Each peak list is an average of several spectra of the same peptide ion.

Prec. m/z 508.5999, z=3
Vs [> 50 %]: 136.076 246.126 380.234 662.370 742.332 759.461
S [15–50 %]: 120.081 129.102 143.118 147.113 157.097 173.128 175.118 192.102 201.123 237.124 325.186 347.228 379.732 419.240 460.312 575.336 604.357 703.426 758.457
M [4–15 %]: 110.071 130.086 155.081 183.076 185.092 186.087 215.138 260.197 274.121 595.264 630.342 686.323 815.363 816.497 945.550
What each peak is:
175.118: y1 +R
419.240: y3 +PF
604.357: y5 +GK
703.426: y6 +V
816.497: y7 +L
945.550: y8 +E
630.342: y11(2+) +NAE
237.124: a2
120.081: immonium F
136.076: immonium Y
Peptide call: YTNAEELVGKPFR, probability 99%
Modified residues: none; Calculated monoisotopic mass: 1522.7780 Da; Bond coverage: 7 of 12; From protein: Outer membrane lipoprotein RcsF (rcsF, P69411); Protein positions: 52-64; Protein's organism: Escherichia coli

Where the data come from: Sample: Escherichia coli. The technique used to fragment the peptides was HCD.